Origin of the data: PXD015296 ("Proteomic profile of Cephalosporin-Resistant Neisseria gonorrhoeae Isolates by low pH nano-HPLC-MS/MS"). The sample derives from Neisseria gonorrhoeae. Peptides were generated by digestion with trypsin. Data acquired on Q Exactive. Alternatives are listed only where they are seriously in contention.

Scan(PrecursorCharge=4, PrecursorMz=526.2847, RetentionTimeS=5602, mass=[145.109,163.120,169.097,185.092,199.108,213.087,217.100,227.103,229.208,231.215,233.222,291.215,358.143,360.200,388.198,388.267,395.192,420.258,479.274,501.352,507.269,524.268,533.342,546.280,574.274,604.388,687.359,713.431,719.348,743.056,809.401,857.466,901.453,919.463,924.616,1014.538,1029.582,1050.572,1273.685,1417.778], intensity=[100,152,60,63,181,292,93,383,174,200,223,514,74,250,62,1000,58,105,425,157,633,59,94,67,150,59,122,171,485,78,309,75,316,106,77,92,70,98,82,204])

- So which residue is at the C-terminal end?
  It is lysine (K).

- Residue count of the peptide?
  Number of residues: 17.

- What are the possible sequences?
  [iTRAQ4plex]-GTGFPDLSLPEMPDLPK[iTRAQ4plex]
ID confidence: 0.99
Runners-up: none

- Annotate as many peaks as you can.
  cleaved tag: 145.109
internal-PD-CO: 185.092
internal-PE-CO: 199.108
internal-PD: 213.087
internal-PE: 227.103
y1+: 291.215
internal-PEM: 358.143
b3+: 360.200
y2+: 388.267
a4+: 479.274
y3+: 501.352
b4+: 507.269
y5+: 713.431
b6+: 719.348
b8-H2O+: 901.453
b8+: 919.463
b9-H2O+: 1014.538
Likely also present: [iTRAQ4plex]-DQWLLGLALEK[iTRAQ4plex] (3+), giving b2+ 388.198, y2+ 420.258, y3+ 533.342, b3+ 574.274, b4+ 687.359, b6+ 857.466